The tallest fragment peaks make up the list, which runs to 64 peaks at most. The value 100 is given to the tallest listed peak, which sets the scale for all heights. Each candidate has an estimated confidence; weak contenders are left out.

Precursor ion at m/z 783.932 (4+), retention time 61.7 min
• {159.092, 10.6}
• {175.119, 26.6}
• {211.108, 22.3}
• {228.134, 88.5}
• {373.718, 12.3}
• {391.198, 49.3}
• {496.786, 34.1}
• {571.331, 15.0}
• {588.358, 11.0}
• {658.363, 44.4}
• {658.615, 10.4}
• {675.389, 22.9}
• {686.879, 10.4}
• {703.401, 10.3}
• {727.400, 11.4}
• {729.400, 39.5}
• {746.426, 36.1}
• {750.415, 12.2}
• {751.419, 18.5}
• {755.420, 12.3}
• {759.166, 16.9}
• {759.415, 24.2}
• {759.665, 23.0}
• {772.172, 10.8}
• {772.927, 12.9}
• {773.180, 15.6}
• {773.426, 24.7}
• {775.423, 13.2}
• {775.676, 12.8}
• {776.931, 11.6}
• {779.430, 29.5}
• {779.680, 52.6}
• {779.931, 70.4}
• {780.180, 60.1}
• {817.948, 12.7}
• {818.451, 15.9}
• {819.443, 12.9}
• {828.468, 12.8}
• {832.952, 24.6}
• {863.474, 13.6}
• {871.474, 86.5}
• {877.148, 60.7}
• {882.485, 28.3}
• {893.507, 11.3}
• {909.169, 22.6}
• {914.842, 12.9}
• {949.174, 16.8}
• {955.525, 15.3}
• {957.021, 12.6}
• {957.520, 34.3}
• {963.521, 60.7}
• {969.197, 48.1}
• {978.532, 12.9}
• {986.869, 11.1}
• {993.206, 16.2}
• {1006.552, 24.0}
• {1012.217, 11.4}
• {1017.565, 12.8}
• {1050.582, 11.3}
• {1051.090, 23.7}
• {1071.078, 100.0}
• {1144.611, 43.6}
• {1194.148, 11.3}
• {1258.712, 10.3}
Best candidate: VQYLPSWQRALRTEAIVEFVASGSRLR (high)
PTMs: none
Molecular formula: C141H226N42O39
Monoisotopic mass: 3131.6992 Da
Backbone bonds with an ion: 14 of 26
Protein match: Staphylococcal nuclease domain-containing protein 1 (Tudor-SN, Q9W0S7)
Precursor neutral mass: 3131.699 Da
Residues whose order the peaks leave open: P5-R12, T13-I16, G23-R25
Matched peaks: 159.092 (imm. W) | 175.119 (y1) | 211.108 (b2-NH3) | 228.134 (b2) | 373.718 (y7++) | 391.198 (b3) | 496.786 (y9++) | 571.331 (y5-NH3) | 588.358 (y5) | 658.363 (y6-NH3) | 675.389 (y6) | 729.400 (y7-NH3) | 746.426 (y7) | 759.166 (y26++++) | 759.415 (y26++++ M+1) | 759.665 (y26++++ M+2) | 779.430 (p-H2O++++) | 779.680 (p-NH3++++) | 779.931 (p-NH3++++ M+1) | 780.180 (p-NH3++++ M+2) | 817.948 (y15++) | 818.451 (y15++ M+1) | 828.468 (y8-NH3) | 877.148 (y23+++) | 914.842 (y24+++) | 949.174 (b25+++) | 957.021 (b16++) | 969.197 (y25+++) | 986.869 (b26+++) | 1006.552 (b17++) | 1071.078 (b18++) | 1144.611 (b19++) | 1194.148 (b20++)

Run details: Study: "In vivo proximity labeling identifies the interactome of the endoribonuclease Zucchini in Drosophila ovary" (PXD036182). Sample species: Drosophila melanogaster. Sample conditions: material: ovary; genotype: transgenic Zucchini-TurboID; treatment: bait: Zucchini-TurboID; extract: streptavidin-enriched biotinylated peptides. Proteins were subjected to digestion with trypsin. MS instrument: Orbitrap Eclipse | fragmentation: HCD.